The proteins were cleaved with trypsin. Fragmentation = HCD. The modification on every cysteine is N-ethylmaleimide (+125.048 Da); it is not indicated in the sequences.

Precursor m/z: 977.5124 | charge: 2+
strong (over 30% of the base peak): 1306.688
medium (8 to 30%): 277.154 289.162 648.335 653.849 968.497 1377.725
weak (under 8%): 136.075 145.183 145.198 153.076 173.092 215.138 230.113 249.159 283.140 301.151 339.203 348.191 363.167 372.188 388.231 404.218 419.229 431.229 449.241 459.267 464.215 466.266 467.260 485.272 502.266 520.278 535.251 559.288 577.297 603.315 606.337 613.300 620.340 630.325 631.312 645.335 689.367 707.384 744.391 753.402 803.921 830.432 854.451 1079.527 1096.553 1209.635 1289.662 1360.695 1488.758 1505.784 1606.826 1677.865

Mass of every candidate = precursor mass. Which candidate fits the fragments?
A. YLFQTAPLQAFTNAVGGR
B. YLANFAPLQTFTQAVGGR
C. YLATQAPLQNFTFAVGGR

Answer: C
The number of matched b and y ions is 5 for A, 8 for B and 23 for C.

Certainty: 0.99
Fragment assignments:
| m/z | ion |
|---|---|
| 136.075 | imm. Y |
| 173.092 | int AT |
| 230.113 | int TQ |
| 249.159 | a2 |
| 277.154 | b2 |
| 283.140 | int ATQ-H2O |
| 289.162 | y3 |
| 301.151 | int ATQ |
| 339.203 | int PLQ |
| 348.191 | b3 |
| 363.167 | int NFT |
| 372.188 | int ATQA |
| 388.231 | y4 |
| 419.229 | int TFAV |
| 431.229 | b4-H2O |
| 449.241 | b4 |
| 459.267 | y5 |
| 559.288 | b5-H2O |
| 577.297 | b5 |
| 606.337 | y6 |
| 620.340 | a6 |
| 630.325 | b6-H2O |
| 631.312 | b6-NH3 |
| 645.335 | y12-NH3++ |
| 648.335 | b6 |
| 653.849 | y12++ |
| 689.367 | y13++ |
| 707.384 | y7 |
| 744.391 | y14-H2O++ |
| 753.402 | y14++ |
| 803.921 | y15++ |
| 830.432 | y16-H2O++ |
| 854.451 | y8 |
| 968.497 | y9 |
| 1079.527 | y10-NH3 |
| 1096.553 | y10 |
| 1209.635 | y11 |
| 1289.662 | y12-NH3 |
| 1306.688 | y12 |
| 1360.695 | y13-NH3 |
| 1377.725 | y13 |
| 1488.758 | y14-NH3 |
| 1505.784 | y14 |
| 1606.826 | y15 |
| 1677.865 | y16 |